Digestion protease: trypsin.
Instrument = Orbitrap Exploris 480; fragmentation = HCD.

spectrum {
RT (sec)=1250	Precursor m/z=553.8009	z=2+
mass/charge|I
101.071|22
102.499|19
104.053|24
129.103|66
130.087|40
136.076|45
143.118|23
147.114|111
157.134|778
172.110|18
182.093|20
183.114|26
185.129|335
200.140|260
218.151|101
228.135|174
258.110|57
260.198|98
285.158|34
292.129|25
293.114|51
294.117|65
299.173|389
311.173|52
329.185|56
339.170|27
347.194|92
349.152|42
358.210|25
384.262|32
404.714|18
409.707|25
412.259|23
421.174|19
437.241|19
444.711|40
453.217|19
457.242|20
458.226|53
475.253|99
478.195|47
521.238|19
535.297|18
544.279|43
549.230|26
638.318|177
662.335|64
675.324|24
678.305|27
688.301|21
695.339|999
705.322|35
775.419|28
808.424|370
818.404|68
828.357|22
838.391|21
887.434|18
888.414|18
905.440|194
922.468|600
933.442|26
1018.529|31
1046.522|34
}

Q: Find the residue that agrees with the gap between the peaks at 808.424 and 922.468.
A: Here the gap is 114.044, a match for asparagine (N) with its residue mass of 114.043.

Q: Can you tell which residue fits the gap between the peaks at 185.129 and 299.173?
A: The gap equals 114.044 and corresponds to asparagine (N), which has a residue mass of 114.043.

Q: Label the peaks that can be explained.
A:
147.114: y1 +K
218.151: y2 +A
347.194: y3 +E
475.253: y4 +Q
638.318: y5 +Y
695.339: y6 +G
808.424: y7 +L
404.714: y7++
922.468: y8 +N
185.129: b2 +AL
299.173: b3 +N
412.259: b4 +L
129.103: y1-H2O
130.087: y1-NH3
200.140: y2-H2O
329.185: y3-H2O
457.242: y4-H2O
458.226: y4-NH3
339.170: y6-H2O++
905.440: y8-NH3
1018.529: y9-NH3
157.134: a2
384.262: a4
228.135: int. LN
258.110: int. QE
285.158: int. NLG
292.129: int. YQ
349.152: int. GYQ
421.174: int. YQE
478.195: int. GYQE
101.071: immonium Q
136.076: immonium Y

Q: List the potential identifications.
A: ALNLGYQEAK
Match confidence: firm, 99%
Lower-ranked matches: none found

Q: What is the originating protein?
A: Pyruvate ferredoxin oxidoreductase (C3Y92_08665, A0A4P6HVD0, Solidesulfovibrio carbinolicus), residues 166 to 175.

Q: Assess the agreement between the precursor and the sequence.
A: The calculated m/z is 553.7957, so the error is +9.5 ppm.

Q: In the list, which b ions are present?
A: b2, b3 and b4.

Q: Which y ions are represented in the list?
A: y1, y2, y3, y4, y5, y6, y7 and y8.